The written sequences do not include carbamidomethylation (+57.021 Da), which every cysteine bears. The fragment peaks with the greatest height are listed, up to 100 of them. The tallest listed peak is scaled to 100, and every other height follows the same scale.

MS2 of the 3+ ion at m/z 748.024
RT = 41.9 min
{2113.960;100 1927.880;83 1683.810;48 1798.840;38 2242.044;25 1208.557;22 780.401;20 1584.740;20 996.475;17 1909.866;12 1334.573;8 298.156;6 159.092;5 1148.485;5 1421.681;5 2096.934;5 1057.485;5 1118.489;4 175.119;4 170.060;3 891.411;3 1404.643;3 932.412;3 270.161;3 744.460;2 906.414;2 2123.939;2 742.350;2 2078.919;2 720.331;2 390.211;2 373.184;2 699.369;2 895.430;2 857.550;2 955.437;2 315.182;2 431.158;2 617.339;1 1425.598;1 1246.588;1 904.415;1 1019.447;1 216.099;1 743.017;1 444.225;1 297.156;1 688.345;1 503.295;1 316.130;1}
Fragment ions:
* 2113.960 = y17
* 1927.880 = y16
* 1683.810 = y14
* 1798.840 = y15
* 2242.044 = parent
* 1208.557 = y10
* 780.401 = y6
* 1584.740 = y13
* 996.475 = y8
* 1909.866 = y16-H2O
* 298.156 = b2-NH3
* 159.092 = imm W
* 1421.681 = y12
* 2096.934 = y17-NH3
* 1057.485 = y17^2
* 175.119 = y1
* 891.411 = y15-NH3^2
* 1404.643 = y12-NH3
* 742.350 = parent-NH3^3
* 390.211 = y3
* 373.184 = y3-NH3
* 895.430 = y7
* 955.437 = y16-H2O^2
* 315.182 = b2
* 431.158 = WED internal
* 617.339 = y5
* 1246.588 = b10
* 216.099 = SQ internal
* 444.225 = b3
* 503.295 = y4
* 316.130 = WE internal
Candidate: KWEDVYGRPDTDYNISQR (99%)
Mods: none
Calculated mass: 2241.0451 Da
Intensity explained: 90%
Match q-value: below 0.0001
Neutral mass: 2241.050 Da

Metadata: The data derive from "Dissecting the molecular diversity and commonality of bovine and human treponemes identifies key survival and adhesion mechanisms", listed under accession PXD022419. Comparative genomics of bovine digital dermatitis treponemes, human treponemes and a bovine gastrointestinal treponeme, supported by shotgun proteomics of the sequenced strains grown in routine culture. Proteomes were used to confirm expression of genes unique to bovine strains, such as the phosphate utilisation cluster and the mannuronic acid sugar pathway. Recorded for this sample: organism: Treponema phagedenis; material: cell pellet. The sample was digested using trypsin. The experiment used Q Exactive as its mass spectrometer.